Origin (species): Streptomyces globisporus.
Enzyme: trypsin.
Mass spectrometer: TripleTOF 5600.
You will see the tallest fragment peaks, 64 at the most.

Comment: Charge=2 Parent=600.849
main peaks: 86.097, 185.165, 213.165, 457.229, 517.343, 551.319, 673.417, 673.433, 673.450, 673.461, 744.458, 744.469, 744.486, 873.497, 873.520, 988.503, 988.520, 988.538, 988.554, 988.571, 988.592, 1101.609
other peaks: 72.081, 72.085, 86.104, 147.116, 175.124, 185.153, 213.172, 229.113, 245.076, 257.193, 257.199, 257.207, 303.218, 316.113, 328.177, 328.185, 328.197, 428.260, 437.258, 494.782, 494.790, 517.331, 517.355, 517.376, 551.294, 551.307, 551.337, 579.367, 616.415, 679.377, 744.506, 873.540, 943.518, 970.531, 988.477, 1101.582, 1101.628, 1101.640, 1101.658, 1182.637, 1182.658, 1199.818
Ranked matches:
#1 VLDEAGVTLKR	very strong, 99%
PTMs: none | Theoretical neutral mass: 1199.6874 Da | Explained intensity: 35% | Backbone bonds with an ion: 8 of 10 | Protein: Elongation factor Ts (tsf, A0ABM9GP53) | Protein positions: 260-270 | Order not fixed by the main ion series: T8-L9, K10-R11
Labelled peaks: y2 (303.218) | y4 (517.343) | y5 (616.415) | y6 (673.433) | y7 (744.469) | y8 (873.520) | y8^2+ (437.258) | y9 (988.538) | y9^2+ (494.782) | y10 (1101.628) | y10^2+ (551.319) | b3 (328.185) | b4 (457.229) | y8-H2O^2+ (428.260) | y9-H2O (970.531) | a2 (185.165) | internal DEA (316.113) | imm V (72.081) | imm L/I (86.097)